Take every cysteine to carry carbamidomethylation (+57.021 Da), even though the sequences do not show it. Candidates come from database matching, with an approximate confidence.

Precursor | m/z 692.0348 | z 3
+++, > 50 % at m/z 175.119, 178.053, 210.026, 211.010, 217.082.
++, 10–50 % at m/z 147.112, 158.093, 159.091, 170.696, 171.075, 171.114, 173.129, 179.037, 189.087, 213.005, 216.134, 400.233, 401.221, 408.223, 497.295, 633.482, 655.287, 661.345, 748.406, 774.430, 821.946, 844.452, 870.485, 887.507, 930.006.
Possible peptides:
1. SESKFISRHDLIMQQVR: 90%
Modified residues: none
Chemical formula: C89H148N28O27S
Explained intensity: 34%
Taxon: Leishmania tarentolae
Observed mass: 2073.083 Da
Order not shown by the fragments: S1-E2, S3-K4, I6-D10, M13-V16
Fragment ions: 158.093 (y1-NH3) | 175.119 (y1) | 189.087 (a2) | 217.082 (b2) | 661.345 (y5) | 748.406 (y12 2+) | 774.430 (y6) | 821.946 (y13 2+) | 870.485 (y7-NH3) | 887.507 (y7)

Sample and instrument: The study's record names Leishmania tarentolae and Trypanosoma cruzi cruzi. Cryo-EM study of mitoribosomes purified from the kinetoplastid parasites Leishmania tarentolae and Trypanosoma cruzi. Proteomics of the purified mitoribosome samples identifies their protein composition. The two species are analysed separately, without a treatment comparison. Proteins were digested with trypsin. How were the spectra acquired? On Q Exactive, using HCD.